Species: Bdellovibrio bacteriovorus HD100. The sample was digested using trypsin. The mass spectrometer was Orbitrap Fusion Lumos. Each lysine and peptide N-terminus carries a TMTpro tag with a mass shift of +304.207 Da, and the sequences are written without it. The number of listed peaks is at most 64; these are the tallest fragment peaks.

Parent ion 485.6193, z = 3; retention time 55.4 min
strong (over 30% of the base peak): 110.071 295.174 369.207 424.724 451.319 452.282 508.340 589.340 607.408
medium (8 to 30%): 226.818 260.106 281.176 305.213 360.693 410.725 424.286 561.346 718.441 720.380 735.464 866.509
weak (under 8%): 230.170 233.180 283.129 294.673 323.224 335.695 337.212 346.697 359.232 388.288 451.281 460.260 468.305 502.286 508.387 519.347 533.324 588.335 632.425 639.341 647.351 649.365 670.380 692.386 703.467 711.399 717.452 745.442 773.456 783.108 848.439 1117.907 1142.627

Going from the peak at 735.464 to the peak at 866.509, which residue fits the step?
Peak-to-peak difference 131.045; matches methionine (M), residue mass 131.040.

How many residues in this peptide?
7 residues.

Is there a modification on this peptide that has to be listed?
No modification to report.

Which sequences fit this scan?
FHMQVGK, probability 99%

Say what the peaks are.
451.319 = y1, 508.340 = y2, 607.408 = y3, 735.464 = y4, 866.509 = y5, 502.286 = y6^2, 452.282 = b1, 589.340 = b2, 295.174 = b2^2, 720.380 = b3, 360.693 = b3^2, 848.439 = b4, 424.724 = b4^2, 717.452 = y4-18, 718.441 = y4-17, 424.286 = a1, 561.346 = a2, 692.386 = a3, 260.106 = int MQ, 110.071 = imm(H), 305.213 = whole tag

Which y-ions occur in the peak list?
y1, y2, y3, y4, y5 and y6.

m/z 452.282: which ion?
m/z 452.282 is due to b1, that is, the first residue (F), charge 1+.

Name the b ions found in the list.
b1, b2, b3 and b4.

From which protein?
FecR protein domain-containing protein (Bd3392, Q6MHZ2), residues 374 to 380.